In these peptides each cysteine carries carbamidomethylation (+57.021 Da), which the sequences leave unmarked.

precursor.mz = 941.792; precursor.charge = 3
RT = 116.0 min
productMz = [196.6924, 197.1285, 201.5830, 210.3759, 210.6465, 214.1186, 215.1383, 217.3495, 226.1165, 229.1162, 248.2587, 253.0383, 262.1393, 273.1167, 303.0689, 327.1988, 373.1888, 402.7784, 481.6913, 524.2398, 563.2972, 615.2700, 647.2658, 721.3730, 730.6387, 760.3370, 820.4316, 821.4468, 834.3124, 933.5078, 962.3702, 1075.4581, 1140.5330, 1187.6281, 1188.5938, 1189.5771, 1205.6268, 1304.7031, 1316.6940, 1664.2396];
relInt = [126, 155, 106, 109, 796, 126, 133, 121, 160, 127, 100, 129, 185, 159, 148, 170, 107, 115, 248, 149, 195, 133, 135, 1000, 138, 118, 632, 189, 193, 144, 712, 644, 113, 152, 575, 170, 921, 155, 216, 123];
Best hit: SNNHM[Oxidation]YAQIIDDTVGNTLVSASTLDK, probable, 90%
Mods: oxidation on M5 | Formula: C118H191N33O45S | Calculated mass: 2822.3393 Da | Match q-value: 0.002 | Precursor neutral mass: 2822.354 Da
Assigned peaks: 721.3730 (y7) | 1205.6268 (y12) | 962.3702 (b8) | 1075.4581 (b9) | 820.4316 (y8) | 1188.5938 (y12-NH3) | 481.6913 (b8²⁺) | 563.2972 (y5) | 834.3124 (b7) | 262.1393 (y2) | 273.1167 (int. GNT) | 1304.7031 (y13) | 197.1285 (int. TL-H2O) | 1187.6281 (y12-H2O) | 933.5078 (y9) | 215.1383 (int. TL) | 229.1162 (int. ID) | 760.3370 (b13²⁺)

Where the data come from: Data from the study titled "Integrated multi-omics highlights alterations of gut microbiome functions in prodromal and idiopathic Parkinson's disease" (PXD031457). The sample: organism: human gut metagenome; material: feces; clinical group: idiopathic REM sleep behaviour disorder. Digested with trypsin. Data acquired on Q Exactive HF.